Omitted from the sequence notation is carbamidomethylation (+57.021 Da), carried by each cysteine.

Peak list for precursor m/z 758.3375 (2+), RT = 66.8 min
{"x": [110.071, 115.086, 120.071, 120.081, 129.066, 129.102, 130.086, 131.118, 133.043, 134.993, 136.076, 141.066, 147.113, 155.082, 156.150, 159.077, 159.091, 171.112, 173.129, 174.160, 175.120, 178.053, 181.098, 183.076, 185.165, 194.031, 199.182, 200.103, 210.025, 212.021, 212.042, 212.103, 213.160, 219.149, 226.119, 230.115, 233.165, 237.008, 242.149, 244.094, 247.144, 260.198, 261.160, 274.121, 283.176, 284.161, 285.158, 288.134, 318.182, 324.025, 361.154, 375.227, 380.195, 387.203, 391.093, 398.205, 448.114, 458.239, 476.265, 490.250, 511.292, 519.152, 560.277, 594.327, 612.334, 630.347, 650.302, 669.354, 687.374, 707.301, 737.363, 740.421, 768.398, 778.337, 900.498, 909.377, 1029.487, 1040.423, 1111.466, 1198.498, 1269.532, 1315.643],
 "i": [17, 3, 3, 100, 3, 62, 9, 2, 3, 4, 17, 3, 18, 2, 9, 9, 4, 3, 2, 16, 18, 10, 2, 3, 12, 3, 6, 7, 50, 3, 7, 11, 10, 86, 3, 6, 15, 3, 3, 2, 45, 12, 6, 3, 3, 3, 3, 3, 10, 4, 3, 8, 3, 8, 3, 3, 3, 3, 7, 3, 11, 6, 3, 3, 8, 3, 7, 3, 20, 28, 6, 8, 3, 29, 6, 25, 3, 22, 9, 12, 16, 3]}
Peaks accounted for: 147.113 -> y1 +K, 260.198 -> y2 +L, 375.227 -> y3 +D, 490.250 -> y4 +D, 707.301 -> y6 +GC, 778.337 -> y7 +A, 909.377 -> y8 +M, 1040.423 -> y9 +M, 1111.466 -> y10 +A, 1198.498 -> y11 +S, 1269.532 -> y12 +A, 247.144 -> b2 +FV, 318.182 -> b3 +A, 129.102 -> y1-H2O, 130.086 -> y1-NH3, 387.203 -> b4-H2O, 458.239 -> b5-H2O, 219.149 -> a2, 129.066 -> internal AG, 141.066 -> internal AS-H2O, 159.077 -> internal AS, 171.112 -> internal VA, 212.103 -> internal ASA-H2O, 230.115 -> internal ASA, 361.154 -> internal ASAM, 391.093 -> internal CDD, 448.114 -> internal GCDD, 120.081 -> immonium F, 133.043 -> immonium C(cam)
Interpretation: FVASAMMAGCDDLK (confidence 99%)
Elemental formula: C63H102N16O21S3
Calculated monoisotopic mass: 1514.6568 Da
Bond coverage: 11 of 13
Source protein: Eukaryotic translation initiation factor 3 subunit 7 (TGVEG_317720B, V4YY60)
Species: Toxoplasma gondii
Observed mass: 1514.660 Da

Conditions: Origin (species): Toxoplasma gondii RH. The study looks for proteins that interact with the Toxoplasma gondii guanylate cyclase (GC) complex using BioID proximity labeling. Tachyzoites expressing endogenously tagged GC-BirA-3HA and parental untagged tachyzoites were labeled with biotin, and biotinylated proteins were captured on streptavidin beads and identified by LC-MS/MS, with two biological replicates per line. Experimental condition: strain: RH; material: tachyzoites (purified from human foreskin fibroblasts); treatment: biotin 160 µM; time: 18 h; medium: D10 medium on human foreskin fibroblasts; extract: streptavidin pull-down of biotinylated proteins, on-bead trypsin digest. Digestion of the proteins employed trypsin. Note that the instrument was Q Exactive.